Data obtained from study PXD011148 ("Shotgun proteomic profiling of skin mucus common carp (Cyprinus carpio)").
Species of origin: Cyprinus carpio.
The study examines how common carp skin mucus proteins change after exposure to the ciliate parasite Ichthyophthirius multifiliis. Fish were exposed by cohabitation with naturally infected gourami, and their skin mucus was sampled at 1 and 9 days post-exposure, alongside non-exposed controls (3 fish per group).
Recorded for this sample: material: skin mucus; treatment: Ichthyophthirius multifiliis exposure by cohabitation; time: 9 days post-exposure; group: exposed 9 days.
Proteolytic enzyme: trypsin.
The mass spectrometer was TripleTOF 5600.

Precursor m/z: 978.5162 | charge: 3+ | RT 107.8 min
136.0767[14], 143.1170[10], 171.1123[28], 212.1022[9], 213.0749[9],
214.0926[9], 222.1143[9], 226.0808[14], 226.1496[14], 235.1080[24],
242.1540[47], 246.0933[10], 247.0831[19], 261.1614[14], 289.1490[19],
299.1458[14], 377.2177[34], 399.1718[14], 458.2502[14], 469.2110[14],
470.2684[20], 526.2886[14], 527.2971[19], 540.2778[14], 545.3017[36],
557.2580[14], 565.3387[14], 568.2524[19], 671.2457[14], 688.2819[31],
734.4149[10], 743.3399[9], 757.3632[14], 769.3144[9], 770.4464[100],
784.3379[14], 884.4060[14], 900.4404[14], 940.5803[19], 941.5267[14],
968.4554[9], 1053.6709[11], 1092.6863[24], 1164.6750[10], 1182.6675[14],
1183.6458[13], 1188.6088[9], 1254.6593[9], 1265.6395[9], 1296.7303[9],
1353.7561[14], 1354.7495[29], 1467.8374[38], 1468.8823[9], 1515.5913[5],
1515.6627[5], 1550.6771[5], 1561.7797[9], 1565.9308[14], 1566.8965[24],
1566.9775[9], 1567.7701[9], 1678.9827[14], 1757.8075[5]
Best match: AVAYYPDMVNMIVLGDQLGIPKPFGPK
ID confidence: fairly confident
Next best: -
Intensity explained: 37%; Cleavages seen: 9 of 26
Fragment matches: 770.4464 y7, 242.1540 b3, 545.3017 y5, 377.2177 y7-NH3(2+), 688.2819 internal PDMVNM, 171.1123 b2, 527.2971 internal PKPFG, 136.0767 Imm-Y, 1353.7561 y13, 1565.9308 y15, 1678.9827 y16, 1183.6458 y22(2+), 143.1170 a2, 1164.6750 y11-NH3, 1296.7303 y12